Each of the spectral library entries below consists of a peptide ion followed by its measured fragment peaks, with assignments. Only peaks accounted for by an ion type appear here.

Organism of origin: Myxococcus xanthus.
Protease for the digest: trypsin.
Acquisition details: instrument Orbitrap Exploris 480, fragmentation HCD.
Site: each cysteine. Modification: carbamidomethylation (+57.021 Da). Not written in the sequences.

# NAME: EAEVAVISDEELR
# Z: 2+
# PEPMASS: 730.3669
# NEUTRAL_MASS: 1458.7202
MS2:
288.202 | 9 = y2
300.156 | 14 = internal AEV
312.119 | 20 = b3-H2O
330.129 | 43 = b3
371.191 | 9 = internal AEVA
411.187 | 19 = b4-H2O
429.197 | 11 = b4
472.239 | 6 = y8-NH3++
482.225 | 19 = b5-H2O
500.234 | 28 = b5
546.287 | 11 = y4
581.297 | 5 = b6-H2O
599.298 | 12 = b6
661.315 | 15 = y5
748.347 | 66 = y6
861.430 | 100 = y7
960.500 | 76 = y8
1031.536 | 90 = y9
1130.603 | 24 = y10
1259.646 | 6 = y11
ID confidence: 99%

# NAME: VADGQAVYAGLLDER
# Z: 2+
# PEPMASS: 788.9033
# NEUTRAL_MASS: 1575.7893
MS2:
286.139 | 22 = b3
301.114 | 13 = internal DGQ
304.161 | 29 = y2
343.161 | 8 = b4
372.151 | 17 = internal ADGQ
399.224 | 6 = internal GLLD
471.219 | 14 = b5
524.246 | 6 = b6-H2O
525.231 | 7 = b6-NH3
532.272 | 7 = y4
542.256 | 20 = b6
641.331 | 7 = b7
702.379 | 33 = y6
773.415 | 35 = y7
936.477 | 100 = y8
1035.545 | 53 = y9
1106.583 | 58 = y10
1234.651 | 8 = y11
1291.667 | 9 = y12
1406.693 | 10 = y13
ID confidence: 99%

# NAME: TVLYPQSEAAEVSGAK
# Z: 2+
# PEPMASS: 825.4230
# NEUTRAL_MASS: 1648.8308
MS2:
275.172 | 1 = y3
277.155 | 2 = internal LY
314.207 | 53 = b3
362.206 | 4 = y4
442.194 | 2 = internal PQSE
449.276 | 6 = a4
459.265 | 1 = b4-H2O
461.272 | 3 = y5
477.272 | 6 = b4
513.228 | 1 = internal PQSEA
529.761 | 1 = y11-H2O++
578.286 | 3 = y12-H2O++
578.782 | 5 = y12-NH3++
587.291 | 55 = y12++
590.315 | 2 = y6
661.355 | 3 = y7
668.822 | 17 = y13++
732.388 | 5 = y8
861.430 | 4 = y9
948.463 | 13 = y10
1059.499 | 2 = y11-NH3
1076.523 | 5 = y11
1173.574 | 100 = y12
1336.635 | 12 = y13
1449.721 | 6 = y14
ID confidence: 99%